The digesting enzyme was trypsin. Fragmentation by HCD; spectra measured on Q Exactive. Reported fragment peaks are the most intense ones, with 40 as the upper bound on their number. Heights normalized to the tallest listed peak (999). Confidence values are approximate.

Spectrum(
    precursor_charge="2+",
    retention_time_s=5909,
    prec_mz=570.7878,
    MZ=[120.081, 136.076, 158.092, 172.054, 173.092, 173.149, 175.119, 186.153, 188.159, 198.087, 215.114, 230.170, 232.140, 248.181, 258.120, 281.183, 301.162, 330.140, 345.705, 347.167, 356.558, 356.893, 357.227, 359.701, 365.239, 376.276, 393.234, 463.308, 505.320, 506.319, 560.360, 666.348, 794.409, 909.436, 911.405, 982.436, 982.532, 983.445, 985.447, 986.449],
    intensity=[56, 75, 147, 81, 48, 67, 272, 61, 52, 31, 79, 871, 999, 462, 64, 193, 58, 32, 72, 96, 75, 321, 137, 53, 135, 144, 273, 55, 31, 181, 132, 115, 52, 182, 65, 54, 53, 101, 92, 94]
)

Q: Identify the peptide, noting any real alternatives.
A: (+229.16)-YLC(+57.02)QN(+0.98)GR
Match probability: 99%
Also possible: nothing close

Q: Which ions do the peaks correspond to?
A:
232.140,y2
230.170,whole tag
393.234,b1
175.119,y1
909.436,b5
506.319,b2
158.092,y1-NH3
365.239,a1
666.348,b3
347.167,y3
215.114,y2-NH3
136.076,imm(Y)
794.409,b4
330.140,y3-NH3